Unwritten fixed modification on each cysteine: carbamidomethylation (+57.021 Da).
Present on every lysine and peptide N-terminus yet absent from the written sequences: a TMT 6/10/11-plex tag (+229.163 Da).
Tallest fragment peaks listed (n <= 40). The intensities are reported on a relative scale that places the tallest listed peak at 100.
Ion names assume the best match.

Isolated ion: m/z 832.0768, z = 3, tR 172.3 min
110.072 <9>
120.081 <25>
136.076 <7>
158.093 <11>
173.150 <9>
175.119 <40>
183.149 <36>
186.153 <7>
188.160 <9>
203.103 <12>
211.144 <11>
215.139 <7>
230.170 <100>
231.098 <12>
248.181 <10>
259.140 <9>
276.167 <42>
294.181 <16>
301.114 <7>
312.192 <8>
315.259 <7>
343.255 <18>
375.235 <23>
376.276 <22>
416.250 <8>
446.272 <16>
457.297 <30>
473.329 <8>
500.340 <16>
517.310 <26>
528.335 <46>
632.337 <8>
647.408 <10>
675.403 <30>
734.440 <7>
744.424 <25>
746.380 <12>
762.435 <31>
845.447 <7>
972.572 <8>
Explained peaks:
* 120.081 = Imm-F
* 158.093 = y1-17
* 175.119 = y1
* 183.149 = internal PI-28
* 203.103 = internal TE-28
* 211.144 = internal PI
* 215.139 = internal IT
* 230.170 = cleaved tag
* 231.098 = internal TE
* 259.140 = y2-17
* 276.167 = y2
* 294.181 = internal PIT-18
* 301.114 = internal NDA
* 312.192 = internal PIT
* 315.259 = a1
* 343.255 = b1
* 375.235 = y3
* 446.272 = y4
* 457.297 = b2
* 500.340 = a3
* 517.310 = y5
* 528.335 = b3
* 632.337 = y6
* 647.408 = a4
* 675.403 = b4
* 734.440 = a5
* 744.424 = b5-18
* 746.380 = y7
* 762.435 = b5
* 845.447 = y8
* 972.572 = b7
Match: LNAFSPITEDGCDVNDAAVTR
Match probability: 99%
Modified residues: only the fixed ones
Formula: C102[13C]4H169N28[15N]O38S
Cleavages seen: 14 of 20
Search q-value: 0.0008
From protein: Choice-of-anchor I domain-containing protein (EMIHUDRAFT_461703, R1DET2)
Residues: 452-472
Species: Emiliania huxleyi
Order not fixed by the main ion series: P6-I7, T8-D13

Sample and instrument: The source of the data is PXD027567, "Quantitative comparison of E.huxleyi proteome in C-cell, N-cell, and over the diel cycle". The analysed material came from Emiliania huxleyi. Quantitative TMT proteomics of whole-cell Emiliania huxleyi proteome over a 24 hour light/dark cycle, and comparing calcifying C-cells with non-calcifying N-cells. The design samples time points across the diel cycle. Digestion of the proteins employed trypsin. The instrument in this experiment was Q Exactive HF; ions were fragmented by HCD.